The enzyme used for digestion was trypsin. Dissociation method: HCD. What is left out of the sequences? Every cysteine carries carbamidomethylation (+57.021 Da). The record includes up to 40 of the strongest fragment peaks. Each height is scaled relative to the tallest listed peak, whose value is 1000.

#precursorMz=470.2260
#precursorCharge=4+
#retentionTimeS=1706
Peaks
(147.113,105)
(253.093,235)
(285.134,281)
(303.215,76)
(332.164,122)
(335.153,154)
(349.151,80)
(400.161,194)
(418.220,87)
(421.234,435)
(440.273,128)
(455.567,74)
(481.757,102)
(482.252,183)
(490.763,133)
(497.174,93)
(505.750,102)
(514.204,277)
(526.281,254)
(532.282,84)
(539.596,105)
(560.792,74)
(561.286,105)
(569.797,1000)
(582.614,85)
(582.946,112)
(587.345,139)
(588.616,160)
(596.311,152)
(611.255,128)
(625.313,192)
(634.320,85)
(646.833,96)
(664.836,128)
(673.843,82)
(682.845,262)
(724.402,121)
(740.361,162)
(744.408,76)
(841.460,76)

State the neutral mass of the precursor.
First m/z − 1.00728, then × 4: 1876.875 Da.

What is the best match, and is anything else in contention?
1. [Carbamyl]-AFHDPESAQQHFHRK, 0.99

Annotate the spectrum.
[(147.11, "y1"), (253.09, "internal HD"), (285.13, "internal FH"), (303.22, "y2"), (400.16, "internal FHD"), (418.22, "y6-NH3++"), (440.27, "y3"), (455.57, "y11+++"), (482.25, "y7-NH3++"), (490.76, "y7++"), (514.20, "b4"), (526.28, "y8++"), (539.60, "y13+++"), (560.79, "y9-H2O++"), (561.29, "y9-NH3++"), (569.80, "y9++"), (587.35, "y4"), (588.62, "y14+++"), (611.26, "b5"), (625.31, "y10-H2O++"), (634.32, "y10++"), (673.84, "y11-H2O++"), (682.85, "y11++"), (724.40, "y5"), (740.36, "y12++")]

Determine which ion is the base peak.
That peak, m/z 569.797, is y9++: the last 9 residues (SAQQHFHRK), charge 2+.